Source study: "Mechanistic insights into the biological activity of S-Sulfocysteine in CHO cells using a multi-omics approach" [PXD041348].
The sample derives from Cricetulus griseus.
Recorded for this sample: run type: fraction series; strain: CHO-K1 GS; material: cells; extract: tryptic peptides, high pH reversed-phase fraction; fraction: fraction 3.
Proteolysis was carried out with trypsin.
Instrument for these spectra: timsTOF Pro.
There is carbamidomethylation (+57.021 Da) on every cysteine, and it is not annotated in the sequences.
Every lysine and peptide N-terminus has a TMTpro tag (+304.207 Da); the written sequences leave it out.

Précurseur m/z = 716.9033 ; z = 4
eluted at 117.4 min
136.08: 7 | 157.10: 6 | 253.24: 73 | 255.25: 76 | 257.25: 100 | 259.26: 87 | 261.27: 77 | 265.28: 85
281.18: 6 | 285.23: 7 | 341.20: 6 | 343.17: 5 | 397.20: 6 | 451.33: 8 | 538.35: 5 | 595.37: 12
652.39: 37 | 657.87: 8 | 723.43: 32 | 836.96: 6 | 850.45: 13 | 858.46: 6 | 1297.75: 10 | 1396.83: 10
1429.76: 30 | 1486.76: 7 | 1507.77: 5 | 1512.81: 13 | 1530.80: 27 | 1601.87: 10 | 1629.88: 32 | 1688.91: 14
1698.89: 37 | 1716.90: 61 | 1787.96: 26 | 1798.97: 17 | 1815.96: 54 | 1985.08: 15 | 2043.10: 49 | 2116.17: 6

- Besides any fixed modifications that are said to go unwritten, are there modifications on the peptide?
  Modifications to report: none.

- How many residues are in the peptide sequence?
  Residues: 23.

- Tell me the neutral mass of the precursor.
  From (m/z − 1.00728) × 4 we get 2863.584 Da.

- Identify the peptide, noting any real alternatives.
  {"ALSEEVRPQDTVSVIGGVAGGSK": 0.99}

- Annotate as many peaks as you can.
  451.33: y1
538.35: y2
595.37: y3
652.39: y4
723.43: y5
657.87: b9²⁺
1429.76: b10
1530.80: b11
1629.88: b12
1716.90: b13
1815.96: b14
2043.10: b17
1512.81: b11-H2O
1698.89: b13-H2O
850.45: b13-NH3²⁺
1798.97: b14-NH3
1601.87: a12
1688.91: a13
1787.96: a14

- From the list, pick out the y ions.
  y1, y2, y3, y4 and y5.

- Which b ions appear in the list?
  b9, b10, b11, b12, b13, b14 and b17.

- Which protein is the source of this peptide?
  Importin subunit beta-1 (I79_005692, G3H5V0), residues 648 to 670; number of other genes with the same peptide: 2.